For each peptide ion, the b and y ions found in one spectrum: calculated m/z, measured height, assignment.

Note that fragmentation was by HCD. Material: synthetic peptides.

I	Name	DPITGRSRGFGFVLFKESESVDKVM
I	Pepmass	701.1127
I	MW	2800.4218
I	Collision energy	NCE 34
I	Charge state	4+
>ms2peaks
150.058;1000 [y1]
213.087;77 [b2]
249.127;596 [y2]
326.171;77 [b3]
377.222;154 [y3]
427.219;38 [b4]
492.249;192 [y4]
572.797;58 [b11^2]
576.284;77 [y10^2]
591.317;96 [y5]
593.662;38 [b16^3]
636.676;346 [b17^3]
640.341;77 [b6]
646.331;269 [b12^2]
665.686;154 [b18^3]
678.349;192 [y6]
692.359;96 [y18^3]
695.865;731 [b13^2]
708.701;115 [b19^3]
727.373;77 [b7]
737.711;135 [b20^3]
752.407;923 [b14^2]
770.734;692 [b21^3]
809.076;731 [b22^3]
825.941;981 [b15^2]
851.775;365 [b23^3]
884.798;96 [b24^3]
889.989;231 [b16^2]
894.424;173 [y8]
954.510;115 [b17^2]
1023.466;115 [y9]
1155.598;135 [b21^2]
1213.111;77 [b22^2]

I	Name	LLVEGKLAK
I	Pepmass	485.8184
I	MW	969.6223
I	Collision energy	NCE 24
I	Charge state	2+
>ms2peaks
147.113;40 [y1]
218.150;20 [y2]
227.175;510 [b2]
326.244;70 [b3]
331.234;20 [y3]
372.734;290 [y7^2]
429.276;230 [y8^2]
455.286;30 [b4]
516.350;150 [y5]
645.393;350 [y6]
744.461;1000 [y7]
753.487;20 [b7]
824.524;40 [b8]
857.545;100 [y8]

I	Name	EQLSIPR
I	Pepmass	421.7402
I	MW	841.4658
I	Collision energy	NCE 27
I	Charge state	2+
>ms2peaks
175.119;80 [y1]
258.108;150 [b2]
272.172;730 [y2]
293.190;60 [y5^2]
385.256;240 [y3]
472.288;1000 [y4]
585.372;870 [y5]
713.430;20 [y6]

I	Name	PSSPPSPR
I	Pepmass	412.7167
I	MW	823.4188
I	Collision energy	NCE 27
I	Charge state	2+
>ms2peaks
175.119;110 [y1]
185.092;470 [b2]
272.124;220 [b3]
277.158;480 [y5^2]
320.674;90 [y6^2]
456.257;540 [y4]
553.309;980 [y5]
640.341;1000 [y6]
727.373;950 [y7]

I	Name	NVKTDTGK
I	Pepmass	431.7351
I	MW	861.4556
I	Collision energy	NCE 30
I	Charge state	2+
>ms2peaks
147.113;190 [y1]
204.134;110 [y2]
214.119;160 [b2]
305.182;480 [y3]
325.179;130 [y6^2]
374.714;160 [y7^2]
420.209;70 [y4]
443.261;10 [b4]
521.257;490 [y5]
558.288;150 [b5]
649.352;1000 [y6]
748.420;80 [y7]

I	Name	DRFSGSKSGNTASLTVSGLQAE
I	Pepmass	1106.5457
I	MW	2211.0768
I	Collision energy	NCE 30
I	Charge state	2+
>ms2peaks
148.060;200 [y1]
347.156;400 [y3]
604.294;400 [y6]
650.289;200 [b6]
703.362;200 [y7]
755.368;400 [b15^2]
778.384;400 [b7]
804.902;400 [b16^2]
848.418;200 [b17^2]
876.929;400 [b18^2]
933.471;600 [b19^2]
997.500;1000 [b20^2]
1033.019;800 [b21^2]
1049.032;600 [y21^2]
1208.565;200 [b12]
1408.682;200 [b14]

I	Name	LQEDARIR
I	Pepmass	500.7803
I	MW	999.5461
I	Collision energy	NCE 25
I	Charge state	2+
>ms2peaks
175.119;580 [y1]
242.150;640 [b2]
258.174;1000 [y4^2]
288.203;110 [y2]
315.688;350 [y5^2]
371.193;60 [b3]
380.209;170 [y6^2]
413.725;20 [b7^2]
444.238;360 [y7^2]
444.304;20 [y3]
486.219;430 [b4]
515.341;770 [y4]
630.368;120 [y5]
713.358;120 [b6]
759.411;290 [y6]
826.442;310 [b7]

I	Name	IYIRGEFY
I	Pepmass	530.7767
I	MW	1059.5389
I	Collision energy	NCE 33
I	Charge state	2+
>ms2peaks
182.081;330 [y1]
277.155;70 [b2]
329.150;120 [y2]
366.706;20 [b6^2]
546.340;30 [b4]
671.315;70 [y5]
732.404;380 [b6]
784.399;1000 [y6]
879.472;240 [b7]

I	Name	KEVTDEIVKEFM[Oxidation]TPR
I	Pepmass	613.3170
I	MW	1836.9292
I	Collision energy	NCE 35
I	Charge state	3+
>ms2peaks
175.119;212 [y1]
258.145;182 [b2]
272.172;333 [y2]
357.213;273 [b3]
373.219;212 [y3]
458.261;61 [b4]
462.734;485 [y7^2]
512.268;242 [y8^2]
520.255;212 [y4]
568.810;121 [y9^2]
573.288;212 [b5]
586.314;242 [b10^2]
633.332;182 [y10^2]
667.323;606 [y5]
690.845;121 [y11^2]
702.330;424 [b6]
733.366;273 [b12^2]
741.369;364 [y12^2]
790.903;424 [y13^2]
796.366;1000 [y6]
815.415;455 [b7]
855.424;394 [y14^2]
914.483;212 [b8]
924.461;666 [y7]
1023.529;364 [y8]
1136.613;91 [y9]

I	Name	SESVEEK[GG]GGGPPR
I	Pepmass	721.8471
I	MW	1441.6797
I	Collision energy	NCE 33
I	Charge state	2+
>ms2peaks
175.119;60 [y1]
217.082;330 [b2]
272.172;60 [y2]
304.114;360 [b3]
369.224;230 [y3]
391.717;30 [y7^2]
403.182;50 [b4]
426.246;130 [y4]
456.238;40 [y8^2]
483.267;150 [y5]
520.760;100 [y9^2]
532.225;50 [b5]
540.289;770 [y6]
570.294;70 [y10^2]
613.810;170 [y11^2]
661.268;30 [b6]
782.427;460 [y7]
903.405;60 [b7]
911.469;560 [y8]
960.427;20 [b8]
1017.448;20 [b9]
1040.512;1000 [y9]
1074.470;30 [b10]
1139.580;160 [y10]
1226.612;250 [y11]

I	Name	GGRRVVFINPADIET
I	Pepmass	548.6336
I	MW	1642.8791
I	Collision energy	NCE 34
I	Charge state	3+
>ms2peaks
120.066;90 [y1]
386.732;10 [b7^2]
443.275;20 [b8^2]
500.296;200 [b9^2]
548.822;30 [b10^2]
584.341;50 [b11^2]
641.854;1000 [b12^2]
698.396;60 [b13^2]
762.918;70 [b14^2]

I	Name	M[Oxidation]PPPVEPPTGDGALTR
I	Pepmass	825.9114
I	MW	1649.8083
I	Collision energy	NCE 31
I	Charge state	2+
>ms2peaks
175.119;20 [y1]
245.095;40 [b2]
342.148;30 [b3]
492.759;80 [y10^2]
517.309;80 [y5]
655.341;40 [y13^2]
667.312;70 [b6]
703.867;1000 [y14^2]
752.394;110 [y15^2]
887.458;30 [y9]
984.511;420 [y10]
1113.553;60 [y11]
1212.622;30 [y12]
1309.675;100 [y13]
1406.727;180 [y14]

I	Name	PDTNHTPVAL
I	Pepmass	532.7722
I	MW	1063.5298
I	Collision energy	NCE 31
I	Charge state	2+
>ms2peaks
132.102;849 [y1]
203.139;977 [y2]
213.087;116 [b2]
283.122;70 [b5^2]
302.207;23 [y3]
314.135;47 [b3]
333.646;384 [b6^2]
382.172;360 [b7^2]
399.260;244 [y4]
428.178;47 [b4]
431.706;698 [b8^2]
467.225;221 [b9^2]
500.308;47 [y5]
565.237;453 [b5]
666.284;1000 [b6]
763.337;70 [b7]
862.405;628 [b8]
933.442;302 [b9]
967.484;35 [y9]

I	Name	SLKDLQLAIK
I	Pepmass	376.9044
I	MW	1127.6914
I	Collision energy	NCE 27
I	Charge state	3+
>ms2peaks
147.113;1000 [y1]
201.123;290 [b2]
222.663;50 [y4^2]
260.197;540 [y2]
279.168;30 [b5^2]
329.218;250 [b3]
331.234;770 [y3]
343.198;70 [b6^2]
444.245;480 [b4]
444.318;980 [y4]
464.795;480 [y8^2]
557.329;430 [b5]
572.377;80 [y5]
798.472;20 [b7]
800.488;220 [y7]